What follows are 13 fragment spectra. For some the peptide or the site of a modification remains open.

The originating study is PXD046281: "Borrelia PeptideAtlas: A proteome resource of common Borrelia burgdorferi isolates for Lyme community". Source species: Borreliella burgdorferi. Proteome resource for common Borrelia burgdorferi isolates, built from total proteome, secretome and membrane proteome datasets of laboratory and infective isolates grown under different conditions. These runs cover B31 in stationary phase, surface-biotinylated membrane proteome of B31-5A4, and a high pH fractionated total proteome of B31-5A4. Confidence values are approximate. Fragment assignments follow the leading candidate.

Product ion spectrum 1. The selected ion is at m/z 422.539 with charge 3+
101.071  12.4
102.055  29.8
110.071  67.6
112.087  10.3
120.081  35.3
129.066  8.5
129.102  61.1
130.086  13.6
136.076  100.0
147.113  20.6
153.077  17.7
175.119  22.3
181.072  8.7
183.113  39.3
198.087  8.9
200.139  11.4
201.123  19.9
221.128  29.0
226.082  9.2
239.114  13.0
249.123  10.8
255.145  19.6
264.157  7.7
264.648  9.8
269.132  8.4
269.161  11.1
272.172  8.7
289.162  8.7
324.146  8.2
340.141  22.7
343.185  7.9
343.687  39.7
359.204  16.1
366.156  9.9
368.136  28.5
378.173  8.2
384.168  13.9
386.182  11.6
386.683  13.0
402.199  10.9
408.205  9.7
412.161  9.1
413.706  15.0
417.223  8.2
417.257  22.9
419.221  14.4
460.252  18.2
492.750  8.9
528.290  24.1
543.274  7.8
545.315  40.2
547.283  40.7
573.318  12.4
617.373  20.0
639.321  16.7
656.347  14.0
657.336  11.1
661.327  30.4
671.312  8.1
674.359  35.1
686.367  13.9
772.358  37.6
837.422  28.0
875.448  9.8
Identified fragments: 147.113: y1 +K; 417.257: y3 +NR; 545.315: y4 +Q; 674.359: y5 +E; 837.422: y6 +Y; 492.750: y7(2+) +F; 543.274: y8(2+) +T; 129.102: y1-18; 130.086: y1-17; 528.290: y4-17; 264.648: y4-17(2+); 656.347: y5-18; 657.336: y5-17; 101.071: Imm-Q; 102.055: Imm-E; 110.071: Imm-H; 112.087: Imm-R-17; 120.081: Imm-F; 136.076: Imm-Y
Leading candidate: [Acetyl]-HTFYEQNRK via the M+1 peak, probability 0.99
Molecular formula: C56H81N17O17 | Calculated mass: 1263.5996 Da

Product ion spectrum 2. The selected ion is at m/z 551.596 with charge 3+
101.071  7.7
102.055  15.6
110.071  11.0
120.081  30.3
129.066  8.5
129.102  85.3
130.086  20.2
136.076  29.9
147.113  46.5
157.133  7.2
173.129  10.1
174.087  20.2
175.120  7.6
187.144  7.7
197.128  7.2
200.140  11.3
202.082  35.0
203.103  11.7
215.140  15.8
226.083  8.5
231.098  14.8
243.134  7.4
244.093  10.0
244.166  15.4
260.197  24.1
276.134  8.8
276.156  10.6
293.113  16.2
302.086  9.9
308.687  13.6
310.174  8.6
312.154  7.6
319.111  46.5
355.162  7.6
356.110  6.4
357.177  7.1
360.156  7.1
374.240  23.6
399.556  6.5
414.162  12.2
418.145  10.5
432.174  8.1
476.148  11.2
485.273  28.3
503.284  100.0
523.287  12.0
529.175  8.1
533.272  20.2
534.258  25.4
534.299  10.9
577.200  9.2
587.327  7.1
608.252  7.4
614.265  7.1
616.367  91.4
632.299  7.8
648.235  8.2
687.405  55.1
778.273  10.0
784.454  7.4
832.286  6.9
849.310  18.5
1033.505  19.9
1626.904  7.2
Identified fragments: none
Leading candidate: no peptide assigned

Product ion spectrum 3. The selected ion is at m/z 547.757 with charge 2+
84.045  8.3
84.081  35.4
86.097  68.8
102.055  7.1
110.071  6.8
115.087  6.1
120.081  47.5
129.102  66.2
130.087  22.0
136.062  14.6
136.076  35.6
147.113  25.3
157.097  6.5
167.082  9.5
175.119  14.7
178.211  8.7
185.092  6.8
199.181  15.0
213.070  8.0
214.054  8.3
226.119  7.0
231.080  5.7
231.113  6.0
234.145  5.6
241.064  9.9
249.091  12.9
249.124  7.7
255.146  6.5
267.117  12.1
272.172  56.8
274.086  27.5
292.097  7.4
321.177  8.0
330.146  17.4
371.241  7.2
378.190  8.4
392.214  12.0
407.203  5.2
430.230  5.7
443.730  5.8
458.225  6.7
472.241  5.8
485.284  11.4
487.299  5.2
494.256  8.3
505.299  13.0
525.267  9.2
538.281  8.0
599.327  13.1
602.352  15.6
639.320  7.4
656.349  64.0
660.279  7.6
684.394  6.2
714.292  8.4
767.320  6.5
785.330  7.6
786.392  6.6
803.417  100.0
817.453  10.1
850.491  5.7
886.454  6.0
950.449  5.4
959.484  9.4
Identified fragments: 175.119: y1 +R; 272.172: y2 +P; 371.241: y3 +V; 485.284: y4 +N; 599.327: y5 +N; 656.349: y6 +G; 803.417: y7 +F; 950.449: y8 +M[Oxidation]; 255.146: y2-17; 639.320: y6-17; 786.392: y7-17; 886.454: y8-64; 120.081: Imm-F
Leading candidate: [Acetyl]-TM[Oxidation]FGNNVPR via the M+1 peak, probability 0.90
Molecular formula: C46H72N14O15S | Calculated mass: 1092.5022 Da

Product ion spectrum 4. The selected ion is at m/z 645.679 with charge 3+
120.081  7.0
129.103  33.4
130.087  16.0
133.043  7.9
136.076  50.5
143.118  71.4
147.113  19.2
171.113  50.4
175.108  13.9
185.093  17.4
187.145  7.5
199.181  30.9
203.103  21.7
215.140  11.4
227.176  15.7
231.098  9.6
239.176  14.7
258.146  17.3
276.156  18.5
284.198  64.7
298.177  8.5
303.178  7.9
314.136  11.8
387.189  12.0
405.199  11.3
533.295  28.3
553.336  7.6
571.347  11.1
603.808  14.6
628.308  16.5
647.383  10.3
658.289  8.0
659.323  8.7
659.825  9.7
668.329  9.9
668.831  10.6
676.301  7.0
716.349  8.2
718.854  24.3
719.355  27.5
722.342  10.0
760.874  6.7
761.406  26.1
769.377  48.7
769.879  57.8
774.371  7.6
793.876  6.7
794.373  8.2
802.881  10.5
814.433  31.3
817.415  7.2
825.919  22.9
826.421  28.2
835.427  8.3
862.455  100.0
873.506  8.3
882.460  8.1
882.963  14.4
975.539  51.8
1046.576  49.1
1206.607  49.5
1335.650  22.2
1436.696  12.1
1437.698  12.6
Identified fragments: 147.113: y1 +K; 276.156: y2 +E; 405.199: y3 +E; 203.103: y3(2+); 533.295: y4 +K; 761.406: y6 +DI; 862.455: y7 +T; 975.539: y8 +I; 1046.576: y9 +A; 1206.607: y10 +C[Carbamidomethyl]; 603.808: y10(2+); 1335.650: y11 +E; 668.329: y11(2+); 1436.696: y12 +T; 718.854: y12(2+); 769.377: y13(2+) +T; 825.919: y14(2+) +L; 882.460: y15(2+) +L; 171.113: b2 +GL; 284.198: b3 +L; 129.103: y1-18; 130.087: y1-17; 258.146: y2-18; 387.189: y3-18; 659.323: y11-18(2+); 143.118: a2; 187.145: int(LT-28); 199.181: int(LL-28); 215.140: int(LT); 227.176: int(LL); 231.098: int(TE); 133.043: Imm-C(cam); 659.825: y11-18(2+) M+1; 668.831: y11(2+) M+1; 719.355: y12(2+) M+1; 769.879: y13(2+) M+1; 826.421: y14(2+) M+1; 882.963: y15(2+) M+1; 1437.698: y12 M+1
Leading candidate: GLLLTTEC[Carbamidomethyl]AITDIKEEK via the M+1 peak, probability 0.99
Molecular formula: C83H144N20O30S | Calculated mass: 1933.0078 Da

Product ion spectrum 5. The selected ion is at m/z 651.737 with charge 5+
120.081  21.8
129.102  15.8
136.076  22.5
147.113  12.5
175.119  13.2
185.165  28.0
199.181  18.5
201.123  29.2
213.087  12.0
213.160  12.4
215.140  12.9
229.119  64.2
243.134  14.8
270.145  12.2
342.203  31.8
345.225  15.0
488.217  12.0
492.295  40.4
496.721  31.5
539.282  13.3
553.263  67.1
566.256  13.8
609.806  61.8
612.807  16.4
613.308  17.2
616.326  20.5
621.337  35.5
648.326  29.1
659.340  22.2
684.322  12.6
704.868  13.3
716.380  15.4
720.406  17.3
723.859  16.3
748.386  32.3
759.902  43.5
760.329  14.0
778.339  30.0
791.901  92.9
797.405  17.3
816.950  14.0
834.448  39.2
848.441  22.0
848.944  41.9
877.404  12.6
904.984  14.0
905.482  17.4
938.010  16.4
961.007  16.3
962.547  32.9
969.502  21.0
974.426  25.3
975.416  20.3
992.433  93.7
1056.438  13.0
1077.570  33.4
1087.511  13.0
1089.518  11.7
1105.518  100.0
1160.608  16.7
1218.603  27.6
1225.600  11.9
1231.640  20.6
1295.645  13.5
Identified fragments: 175.119: y1 +R; 345.225: y3 +AV; 492.295: y4 +F; 621.337: y5 +E; 720.406: y6 +V; 834.448: y7 +N; 962.547: y8 +K; 1077.570: y9 +D; 612.807: y10(2+) +M[Oxidation]; 1295.645: y11 +A; 648.326: y11(2+); 704.868: y12(2+) +I; 748.386: y13(2+) +S; 791.901: y14(2+) +S; 848.441: y15(2+) +I; 904.984: y16(2+) +L; 969.502: y17(2+) +E; 1160.608: y10-64; 1231.640: y11-64; 616.326: y11-64(2+); 716.380: y13-64(2+); 759.902: y14-64(2+); 342.203: int(DII); 120.081: Imm-F; 613.308: y10(2+) M+1; 848.944: y15(2+) M+1; 905.482: y16(2+) M+1
Leading candidate: M[Oxidation]VM[Oxidation]PGDNVDIIVELISSIAM[Oxidation]DKNVEFAVR via the M+1 peak, probability 0.80; or M[Oxidation]VM[Oxidation]PGDN[Deamidated]VDIIVELISSIAM[Oxidation]DKNVEFAVR, probability 0.10
The extra dalton could be deamidation or an isotope peak.

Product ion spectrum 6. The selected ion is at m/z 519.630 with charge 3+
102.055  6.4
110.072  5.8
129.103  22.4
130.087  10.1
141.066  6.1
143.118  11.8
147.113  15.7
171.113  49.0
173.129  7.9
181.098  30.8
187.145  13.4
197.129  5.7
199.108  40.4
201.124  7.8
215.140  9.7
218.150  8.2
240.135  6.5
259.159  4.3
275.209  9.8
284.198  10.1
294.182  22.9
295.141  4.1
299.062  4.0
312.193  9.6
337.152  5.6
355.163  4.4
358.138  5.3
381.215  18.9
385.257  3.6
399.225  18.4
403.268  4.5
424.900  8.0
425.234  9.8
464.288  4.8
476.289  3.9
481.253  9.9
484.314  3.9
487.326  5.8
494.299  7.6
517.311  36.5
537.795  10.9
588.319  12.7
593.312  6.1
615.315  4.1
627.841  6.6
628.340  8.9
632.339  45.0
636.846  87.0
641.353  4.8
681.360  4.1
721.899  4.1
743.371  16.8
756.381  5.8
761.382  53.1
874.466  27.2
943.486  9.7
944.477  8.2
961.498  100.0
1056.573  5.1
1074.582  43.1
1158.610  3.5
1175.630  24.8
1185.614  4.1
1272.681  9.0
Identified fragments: none
Leading candidate: no peptide assigned

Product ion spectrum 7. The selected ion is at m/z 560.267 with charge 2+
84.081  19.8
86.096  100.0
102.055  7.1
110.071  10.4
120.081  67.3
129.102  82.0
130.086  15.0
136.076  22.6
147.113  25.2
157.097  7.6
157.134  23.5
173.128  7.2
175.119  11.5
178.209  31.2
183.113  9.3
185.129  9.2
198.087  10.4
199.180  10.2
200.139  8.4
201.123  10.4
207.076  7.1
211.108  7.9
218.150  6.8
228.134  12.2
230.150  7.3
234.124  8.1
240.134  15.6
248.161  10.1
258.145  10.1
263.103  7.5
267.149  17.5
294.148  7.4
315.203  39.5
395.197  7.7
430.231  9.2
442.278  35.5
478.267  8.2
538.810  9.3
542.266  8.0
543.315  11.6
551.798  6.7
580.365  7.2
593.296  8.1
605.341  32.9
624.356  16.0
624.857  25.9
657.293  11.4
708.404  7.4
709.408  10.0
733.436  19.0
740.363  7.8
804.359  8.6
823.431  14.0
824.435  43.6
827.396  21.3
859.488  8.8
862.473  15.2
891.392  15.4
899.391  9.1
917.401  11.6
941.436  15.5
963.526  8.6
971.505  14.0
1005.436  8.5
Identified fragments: 147.113: y1 +K; 294.148: y2 +M[Oxidation]; 395.197: y3 +T; 542.266: y4 +F; 657.293: y5 +D; 804.359: y6 +F; 891.392: y7 +S; 1005.436: y8 +N; 228.134: b2 +IN; 129.102: y1-18; 130.086: y1-17; 230.150: y2-64; 478.267: y4-64; 593.296: y5-64; 740.363: y6-64; 827.396: y7-64; 941.436: y8-64; 211.108: b2-17; 200.139: a2; 84.081: Imm-K-17; 86.096: Imm-L/I; 120.081: Imm-F
Leading candidate: INSFDFTM[Oxidation]K via the M+1 peak, probability 0.99
Molecular formula: C50H75N11O16S | Calculated mass: 1117.5114 Da

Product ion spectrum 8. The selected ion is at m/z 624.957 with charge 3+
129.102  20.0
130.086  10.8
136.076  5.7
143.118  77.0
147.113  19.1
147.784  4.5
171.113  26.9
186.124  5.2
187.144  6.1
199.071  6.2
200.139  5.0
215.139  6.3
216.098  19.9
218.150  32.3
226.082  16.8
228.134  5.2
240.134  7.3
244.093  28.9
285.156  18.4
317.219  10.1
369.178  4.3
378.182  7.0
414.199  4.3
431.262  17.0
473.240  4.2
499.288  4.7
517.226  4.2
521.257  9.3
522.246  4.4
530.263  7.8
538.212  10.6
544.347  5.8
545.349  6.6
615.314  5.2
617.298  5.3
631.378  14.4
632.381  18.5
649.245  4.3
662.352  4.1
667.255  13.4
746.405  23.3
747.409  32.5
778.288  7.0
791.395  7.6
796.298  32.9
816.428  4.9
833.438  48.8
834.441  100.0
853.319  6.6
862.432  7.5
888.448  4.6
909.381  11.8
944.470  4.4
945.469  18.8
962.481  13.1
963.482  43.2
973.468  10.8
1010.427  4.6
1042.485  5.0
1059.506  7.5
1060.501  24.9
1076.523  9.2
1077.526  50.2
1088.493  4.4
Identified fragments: none
Leading candidate: no reliable match

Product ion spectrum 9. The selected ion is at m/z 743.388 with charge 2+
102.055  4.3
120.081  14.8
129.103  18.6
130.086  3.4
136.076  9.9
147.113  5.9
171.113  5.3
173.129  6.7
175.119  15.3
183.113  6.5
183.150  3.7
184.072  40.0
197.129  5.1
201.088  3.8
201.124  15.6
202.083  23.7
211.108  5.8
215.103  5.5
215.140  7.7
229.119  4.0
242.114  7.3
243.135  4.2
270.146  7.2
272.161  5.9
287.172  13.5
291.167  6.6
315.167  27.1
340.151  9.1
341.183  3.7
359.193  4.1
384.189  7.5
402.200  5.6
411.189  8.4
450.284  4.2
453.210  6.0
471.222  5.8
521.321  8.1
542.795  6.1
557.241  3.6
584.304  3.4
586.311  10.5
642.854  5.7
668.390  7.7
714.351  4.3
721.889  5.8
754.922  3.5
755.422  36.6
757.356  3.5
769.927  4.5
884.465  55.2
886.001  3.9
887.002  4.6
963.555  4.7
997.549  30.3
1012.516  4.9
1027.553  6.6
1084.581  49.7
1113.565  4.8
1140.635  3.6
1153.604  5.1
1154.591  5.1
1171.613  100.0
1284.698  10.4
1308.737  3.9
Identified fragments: 175.119: y1 +R; 450.284: y3 +FK; 521.321: y4 +A; 668.390: y5 +F; 755.422: y6 +S; 884.465: y7 +E; 997.549: y8 +L; 1084.581: y9 +S; 542.795: y9(2+); 1171.613: y10 +S; 586.311: y10(2+); 1284.698: y11 +L; 642.854: y11(2+); 201.088: b2 +[Acetyl]-SA; 1153.604: y10-18; 1154.591: y10-17; 102.055: a1; 173.129: int(LS-28); 183.113: int(LS-18); 201.124: int(LS); 215.140: int(LE-28); 243.135: int(LE); 272.161: int(ALS); 359.193: int(ALSS); 453.210: int(SFAF); 120.081: Imm-F
Leading candidate: [Acetyl]-SALSSLESFAFKR via the M+1 peak, probability 0.90
Molecular formula: C67H105N17O21 | Calculated mass: 1483.7671 Da

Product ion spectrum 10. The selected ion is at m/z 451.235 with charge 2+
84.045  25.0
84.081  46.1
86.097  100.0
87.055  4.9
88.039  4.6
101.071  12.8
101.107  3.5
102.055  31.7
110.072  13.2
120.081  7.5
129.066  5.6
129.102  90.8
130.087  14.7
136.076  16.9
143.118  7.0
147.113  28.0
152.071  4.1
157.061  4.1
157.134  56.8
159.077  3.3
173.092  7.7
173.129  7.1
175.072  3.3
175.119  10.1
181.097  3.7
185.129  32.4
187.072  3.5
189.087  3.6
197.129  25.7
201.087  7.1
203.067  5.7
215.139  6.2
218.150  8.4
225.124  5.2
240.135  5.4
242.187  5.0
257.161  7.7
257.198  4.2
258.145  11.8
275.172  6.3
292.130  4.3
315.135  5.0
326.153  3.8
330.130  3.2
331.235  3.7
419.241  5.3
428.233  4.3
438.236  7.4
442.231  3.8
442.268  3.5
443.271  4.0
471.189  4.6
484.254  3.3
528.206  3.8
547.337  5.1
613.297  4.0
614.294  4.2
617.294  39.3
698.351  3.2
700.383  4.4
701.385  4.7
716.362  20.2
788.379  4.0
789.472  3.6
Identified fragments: none
Leading candidate: unidentified

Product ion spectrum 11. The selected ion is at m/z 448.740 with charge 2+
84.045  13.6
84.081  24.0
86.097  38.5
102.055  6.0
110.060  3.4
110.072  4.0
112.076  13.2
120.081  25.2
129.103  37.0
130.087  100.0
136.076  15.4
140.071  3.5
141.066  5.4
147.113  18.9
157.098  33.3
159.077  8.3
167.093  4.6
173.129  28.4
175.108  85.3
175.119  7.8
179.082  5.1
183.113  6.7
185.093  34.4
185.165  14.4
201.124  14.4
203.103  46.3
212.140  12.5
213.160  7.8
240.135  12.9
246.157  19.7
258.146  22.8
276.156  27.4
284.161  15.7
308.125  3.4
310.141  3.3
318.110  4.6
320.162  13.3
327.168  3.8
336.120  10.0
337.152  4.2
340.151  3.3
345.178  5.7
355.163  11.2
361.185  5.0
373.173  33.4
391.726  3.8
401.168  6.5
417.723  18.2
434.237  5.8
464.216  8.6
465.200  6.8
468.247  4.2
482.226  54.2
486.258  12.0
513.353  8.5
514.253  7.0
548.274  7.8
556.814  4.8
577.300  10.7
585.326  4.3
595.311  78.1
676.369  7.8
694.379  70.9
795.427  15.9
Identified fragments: none
Leading candidate: no confident match

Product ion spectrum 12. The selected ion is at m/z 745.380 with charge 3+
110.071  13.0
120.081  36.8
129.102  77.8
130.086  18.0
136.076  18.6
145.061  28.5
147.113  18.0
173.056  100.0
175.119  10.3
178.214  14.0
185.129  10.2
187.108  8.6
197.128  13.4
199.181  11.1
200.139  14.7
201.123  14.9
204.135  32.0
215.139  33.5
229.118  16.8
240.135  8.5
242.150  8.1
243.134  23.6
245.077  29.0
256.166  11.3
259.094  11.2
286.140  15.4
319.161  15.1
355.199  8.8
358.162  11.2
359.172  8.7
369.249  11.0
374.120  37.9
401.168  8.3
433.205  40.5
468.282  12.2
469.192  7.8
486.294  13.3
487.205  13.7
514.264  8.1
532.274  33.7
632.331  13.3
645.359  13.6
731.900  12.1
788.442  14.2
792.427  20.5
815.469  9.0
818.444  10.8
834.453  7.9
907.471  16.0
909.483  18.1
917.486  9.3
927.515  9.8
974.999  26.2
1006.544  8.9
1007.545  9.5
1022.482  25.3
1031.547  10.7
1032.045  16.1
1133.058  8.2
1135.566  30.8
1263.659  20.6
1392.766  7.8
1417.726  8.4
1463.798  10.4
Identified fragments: 147.113: y1 +K; 204.135: y2 +G; 319.161: y3 +D; 433.205: y4 +N; 532.274: y5 +V; 645.359: y6 +I; 792.427: y7 +F; 1022.482: y9 +DD; 1135.566: y10 +I; 1263.659: y11 +K; 632.331: y11(2+); 731.900: y13(2+) +AK; 788.442: y14(2+) +I; 917.486: y16(2+) +EE; 974.999: y17(2+) +D; 1031.547: y18(2+) +I; 129.102: y1-18; 130.086: y1-17; 187.108: y2-17; 514.264: y5-18; 358.162: int(IDE); 374.120: int(DEE); 487.205: int(IDEE); 120.081: Imm-F; 1032.045: y18(2+) M+1
Leading candidate: [Acetyl]-EIDEEIAKKIDDFIVNDGK via the M+1 peak, probability 0.99
Molecular formula: C98H157N23O36 | Calculated mass: 2232.1162 Da

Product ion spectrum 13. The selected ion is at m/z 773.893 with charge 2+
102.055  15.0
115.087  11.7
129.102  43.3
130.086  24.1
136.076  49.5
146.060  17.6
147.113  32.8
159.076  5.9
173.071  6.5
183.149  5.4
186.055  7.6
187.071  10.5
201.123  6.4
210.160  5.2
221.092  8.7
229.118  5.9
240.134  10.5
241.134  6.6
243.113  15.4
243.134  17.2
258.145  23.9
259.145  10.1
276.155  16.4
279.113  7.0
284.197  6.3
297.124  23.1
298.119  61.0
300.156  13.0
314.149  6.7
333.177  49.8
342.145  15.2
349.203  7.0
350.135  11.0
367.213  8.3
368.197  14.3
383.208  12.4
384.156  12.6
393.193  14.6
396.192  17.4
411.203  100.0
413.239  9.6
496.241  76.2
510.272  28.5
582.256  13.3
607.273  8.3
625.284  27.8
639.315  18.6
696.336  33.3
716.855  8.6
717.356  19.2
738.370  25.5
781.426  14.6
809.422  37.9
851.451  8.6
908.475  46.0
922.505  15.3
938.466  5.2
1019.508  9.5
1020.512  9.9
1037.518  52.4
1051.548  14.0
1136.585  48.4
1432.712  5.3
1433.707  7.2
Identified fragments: none
Leading candidate: unassigned